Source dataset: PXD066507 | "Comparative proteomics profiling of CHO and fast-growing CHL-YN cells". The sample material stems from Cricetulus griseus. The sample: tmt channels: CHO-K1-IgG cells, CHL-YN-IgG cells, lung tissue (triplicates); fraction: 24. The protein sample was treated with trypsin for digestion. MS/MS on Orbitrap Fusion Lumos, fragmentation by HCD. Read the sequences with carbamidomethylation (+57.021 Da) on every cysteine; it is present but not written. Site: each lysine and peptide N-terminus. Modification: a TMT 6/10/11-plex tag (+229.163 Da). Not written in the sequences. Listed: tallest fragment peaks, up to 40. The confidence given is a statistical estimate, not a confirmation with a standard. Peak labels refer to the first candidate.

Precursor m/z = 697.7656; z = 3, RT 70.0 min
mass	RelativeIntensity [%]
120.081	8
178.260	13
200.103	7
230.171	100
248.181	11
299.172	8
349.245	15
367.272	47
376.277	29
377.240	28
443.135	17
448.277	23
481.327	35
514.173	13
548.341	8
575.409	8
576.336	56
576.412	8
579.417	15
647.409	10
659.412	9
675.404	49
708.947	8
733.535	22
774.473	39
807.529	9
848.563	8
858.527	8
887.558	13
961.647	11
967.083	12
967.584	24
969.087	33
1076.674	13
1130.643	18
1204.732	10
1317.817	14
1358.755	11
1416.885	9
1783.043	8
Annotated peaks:
y1	376.277
y2	733.535
y2^2+	367.272
y3	848.563
y4	961.647
y4^2+	481.327
y5	1076.674
y6	1204.732
y7	1317.817
y7^2+	659.412
y8	1416.885
y8^2+	708.947
b1	377.240
b2	448.277
b3	576.336
b4	675.404
b5	774.473
b6	887.558
b8	1130.643
b10	1358.755
a1	349.245
a3	548.341
a4	647.409
AQ internal	200.103
AQV internal	299.172
imm. F	120.081
intact tag	230.171
Likeliest peptide: FAQVVLQDLDKK (confidence 0.99)
Mods: only the fixed ones
Precursor mass error: +2.0 ppm
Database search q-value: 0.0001
Protein: Heat shock 70 kDa protein 14 (Hspa14, A0A8C2LPY7)
Location: 458-469
Protein's organism: Cricetulus griseus